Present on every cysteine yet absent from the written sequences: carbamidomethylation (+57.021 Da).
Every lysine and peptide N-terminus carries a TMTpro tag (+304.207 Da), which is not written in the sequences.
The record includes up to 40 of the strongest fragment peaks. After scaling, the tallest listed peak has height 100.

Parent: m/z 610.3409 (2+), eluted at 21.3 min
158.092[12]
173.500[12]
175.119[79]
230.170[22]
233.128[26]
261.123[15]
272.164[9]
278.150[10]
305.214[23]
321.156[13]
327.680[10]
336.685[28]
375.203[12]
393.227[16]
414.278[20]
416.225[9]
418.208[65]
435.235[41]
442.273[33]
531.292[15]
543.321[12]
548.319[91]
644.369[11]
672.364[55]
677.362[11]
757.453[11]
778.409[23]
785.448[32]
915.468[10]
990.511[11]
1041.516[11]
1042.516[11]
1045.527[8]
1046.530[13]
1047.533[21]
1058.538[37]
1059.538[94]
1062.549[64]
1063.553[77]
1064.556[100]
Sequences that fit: {"HTELPYR": 0.95}
Modifications: only the fixed ones | Error: -0.7 ppm | Intensity explained: 52% | Cleavages seen: 5 of 6 | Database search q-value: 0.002 | Order taken from the database: P5-Y6
Ion assignments:
y1: 175.119
y3: 435.235
y4: 548.319
y5: 677.362
y6: 778.409
b1: 442.273
b2: 543.321
b3: 672.364
b4: 785.448
b4²⁺: 393.227
y1-NH3: 158.092
y2-NH3: 321.156
y3-NH3: 418.208
y4-NH3: 531.292
a1: 414.278
a3: 644.369
a4: 757.453
PY-CO internal: 233.128
PY internal: 261.123
cleaved tag: 305.214

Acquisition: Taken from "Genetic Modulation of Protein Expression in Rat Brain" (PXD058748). Species: Rattus norvegicus. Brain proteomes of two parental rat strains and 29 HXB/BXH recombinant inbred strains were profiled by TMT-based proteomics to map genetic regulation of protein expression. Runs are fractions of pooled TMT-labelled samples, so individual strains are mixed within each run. Recorded for this sample: material: whole brain. The digest was prepared with trypsin. Fragmentation: HCD; instrument: Orbitrap Fusion.